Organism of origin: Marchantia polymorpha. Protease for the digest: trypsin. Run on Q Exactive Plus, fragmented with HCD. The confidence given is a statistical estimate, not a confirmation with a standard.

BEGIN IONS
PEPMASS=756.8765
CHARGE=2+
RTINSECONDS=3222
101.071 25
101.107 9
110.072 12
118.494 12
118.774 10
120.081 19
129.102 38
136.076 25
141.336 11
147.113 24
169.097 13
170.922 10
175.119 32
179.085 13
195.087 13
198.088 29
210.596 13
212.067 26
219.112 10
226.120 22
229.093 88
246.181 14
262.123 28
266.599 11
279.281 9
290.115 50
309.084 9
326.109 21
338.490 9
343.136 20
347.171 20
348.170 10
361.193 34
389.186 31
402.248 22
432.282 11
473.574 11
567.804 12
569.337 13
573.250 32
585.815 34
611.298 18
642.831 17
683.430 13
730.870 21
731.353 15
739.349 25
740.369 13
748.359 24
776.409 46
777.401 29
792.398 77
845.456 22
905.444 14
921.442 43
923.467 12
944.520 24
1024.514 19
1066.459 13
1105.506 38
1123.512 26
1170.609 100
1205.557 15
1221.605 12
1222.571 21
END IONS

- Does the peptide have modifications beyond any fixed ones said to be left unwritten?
  No, none.

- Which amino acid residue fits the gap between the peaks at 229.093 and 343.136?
  Difference 114.043, in line with asparagine (N) (residue mass 114.043).

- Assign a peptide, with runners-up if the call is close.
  {"NNNPEVEFHSVVK": 0.99}

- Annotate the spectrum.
  1170.609 [y10] | 229.093 [b2] | 129.102 [y1-H2O] | 585.815 [y10^2] | 212.067 [b2-NH3] | 147.113 [y1] | 748.359 [parent-NH3^2] | 944.520 [y8] | 845.456 [y7] | 326.109 [b3-NH3] | 343.136 [b3] | 120.081 [imm. F] | 642.831 [y11^2] | 246.181 [y2] | 569.337 [y5] | 110.072 [imm. H] | 432.282 [y4] | 101.107 [imm. K]

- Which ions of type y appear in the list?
  y1, y2, y4, y5, y7, y8, y10 and y11.

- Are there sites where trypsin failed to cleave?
  Count: 0.

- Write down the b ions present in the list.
  b2 and b3.

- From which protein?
  CobW C-terminal domain-containing protein (AXG93_436s1090, A0A176VBQ4), residues 420 to 432.